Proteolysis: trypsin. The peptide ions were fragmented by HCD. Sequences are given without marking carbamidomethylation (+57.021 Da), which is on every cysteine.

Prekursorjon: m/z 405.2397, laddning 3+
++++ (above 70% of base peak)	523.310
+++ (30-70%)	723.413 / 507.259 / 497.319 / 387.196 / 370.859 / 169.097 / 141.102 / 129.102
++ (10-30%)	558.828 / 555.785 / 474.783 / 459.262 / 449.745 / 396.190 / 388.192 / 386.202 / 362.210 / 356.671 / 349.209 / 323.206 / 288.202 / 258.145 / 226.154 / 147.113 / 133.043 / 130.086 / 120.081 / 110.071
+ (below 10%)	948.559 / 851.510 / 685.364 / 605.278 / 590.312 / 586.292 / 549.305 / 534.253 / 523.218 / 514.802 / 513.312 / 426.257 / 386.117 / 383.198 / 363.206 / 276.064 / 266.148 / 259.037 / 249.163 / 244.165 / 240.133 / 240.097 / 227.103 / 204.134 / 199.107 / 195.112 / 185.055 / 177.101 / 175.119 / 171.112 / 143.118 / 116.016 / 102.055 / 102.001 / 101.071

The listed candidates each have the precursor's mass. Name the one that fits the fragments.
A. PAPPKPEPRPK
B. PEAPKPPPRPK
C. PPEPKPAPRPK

A; PAPPKPEPRPK. How many b and y ions match? 15 for A, 6 for B and 7 for C.

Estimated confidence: confident
Interpreted peaks:
y9++: 523.310
a2: 141.102
y1-H2O: 129.102
b2: 169.097
y6: 723.413
y4: 497.319
y1: 147.113
y9+++: 349.209
y2-H2O: 226.154
internal PPK: 323.206
y1-NH3: 130.086
y10++: 558.828
y8++: 474.783
y6++: 362.210
y8: 948.559
imm(E): 102.055
internal PPKPE: 549.305
b3: 266.148
y4++: 249.163
y7++: 426.257
y2: 244.165
b4: 363.206
y7: 851.510